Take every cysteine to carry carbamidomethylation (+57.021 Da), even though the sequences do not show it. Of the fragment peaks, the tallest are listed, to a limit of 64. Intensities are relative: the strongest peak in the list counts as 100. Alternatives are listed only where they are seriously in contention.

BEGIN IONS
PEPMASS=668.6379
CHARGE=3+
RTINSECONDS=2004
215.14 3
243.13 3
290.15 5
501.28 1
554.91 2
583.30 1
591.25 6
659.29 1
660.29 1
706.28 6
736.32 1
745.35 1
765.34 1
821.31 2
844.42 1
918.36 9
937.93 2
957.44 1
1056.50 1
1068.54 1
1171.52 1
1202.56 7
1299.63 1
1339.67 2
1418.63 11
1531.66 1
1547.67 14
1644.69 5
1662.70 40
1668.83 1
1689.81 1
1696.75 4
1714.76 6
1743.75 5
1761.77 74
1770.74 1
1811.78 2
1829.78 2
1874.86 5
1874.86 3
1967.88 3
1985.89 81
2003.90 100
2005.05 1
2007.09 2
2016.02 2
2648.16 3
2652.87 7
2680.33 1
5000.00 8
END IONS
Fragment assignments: 2003.90 (precursor+), 1761.77 (y14+), 1662.70 (y13+), 1547.67 (y12+), 1418.63 (y11+), 918.36 (y7+), 1202.56 (y9+), 591.25 (y4+), 706.28 (y5+), 1714.76 (b14+), 1743.75 (y14-H2O+), 290.15 (y2+), 1644.69 (y13-H2O+), 1874.86 (y15+), 1696.75 (b14-H2O+), 243.13 (b2+), 215.14 (a2+), 1829.78 (b15+), 821.31 (y6+), 1811.78 (b15-H2O+), 937.93 (y15++), 554.91 (y13+++), 501.28 (internal-TDRK), 583.30 (b10-H2O++), 1068.54 (b9-H2O+), 765.34 (y12-H2O++), 659.29 (y10++)
Candidate: EIVDETDRKPDDWDDR [confident, 99%]
Formula: C83H126N24O34; Intensity explained: 72%; Precursor neutral mass: 2002.892 Da; Residues the ladder does not order: R8-K9, W13-D14

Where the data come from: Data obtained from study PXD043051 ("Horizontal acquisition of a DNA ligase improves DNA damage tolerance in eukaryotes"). Source organism: Adineta vaga. Sample details: material: whole animal soluble protein extract. Cleaved with trypsin. Tandem mass spectra were obtained on timsTOF Pro.